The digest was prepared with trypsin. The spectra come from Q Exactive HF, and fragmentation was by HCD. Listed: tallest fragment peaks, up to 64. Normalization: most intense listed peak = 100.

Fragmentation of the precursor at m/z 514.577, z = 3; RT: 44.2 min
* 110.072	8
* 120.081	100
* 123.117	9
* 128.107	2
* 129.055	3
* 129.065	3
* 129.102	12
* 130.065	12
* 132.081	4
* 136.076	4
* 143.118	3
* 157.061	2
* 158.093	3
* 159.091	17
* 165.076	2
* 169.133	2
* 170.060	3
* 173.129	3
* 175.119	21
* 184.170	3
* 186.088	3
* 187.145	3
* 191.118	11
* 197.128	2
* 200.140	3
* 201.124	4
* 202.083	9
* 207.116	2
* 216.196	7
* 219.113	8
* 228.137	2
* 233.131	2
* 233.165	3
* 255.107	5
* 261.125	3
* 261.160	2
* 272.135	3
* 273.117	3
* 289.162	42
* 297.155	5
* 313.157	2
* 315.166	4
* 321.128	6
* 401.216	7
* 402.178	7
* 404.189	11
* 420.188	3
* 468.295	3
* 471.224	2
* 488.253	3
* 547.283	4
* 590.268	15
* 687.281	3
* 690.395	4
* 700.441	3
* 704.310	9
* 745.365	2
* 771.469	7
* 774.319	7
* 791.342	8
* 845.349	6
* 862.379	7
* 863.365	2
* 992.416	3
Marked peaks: {"175.119": "y1", "289.162": "y2", "404.189": "y3", "590.268": "y4", "704.310": "y5", "791.342": "y6", "862.379": "y7", "219.113": "b2", "420.188": "b4", "158.093": "y1-NH3", "272.135": "y2-NH3", "687.281": "y5-NH3", "774.319": "y6-NH3", "845.349": "y7-NH3", "992.416": "y8-NH3", "402.178": "b4-H2O", "191.118": "a2", "173.129": "int. SL-CO", "186.088": "int. AN", "201.124": "int. SL", "202.083": "int. NS", "233.165": "int. LF-CO", "255.107": "int. ANS-H2O", "261.160": "int. LF", "273.117": "int. ANS", "297.155": "int. NSL-H2O", "315.166": "int. NSL", "120.081": "Imm-F", "159.091": "Imm-W"}
Candidates:
1. FANSLFASNWDNR (99%)
Modifications: none
Calculated monoisotopic mass: 1540.7059 Da
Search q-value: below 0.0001
Measured neutral mass: 1540.709 Da
Order not shown by the fragments: F1-A2, N3-S4, L5-F6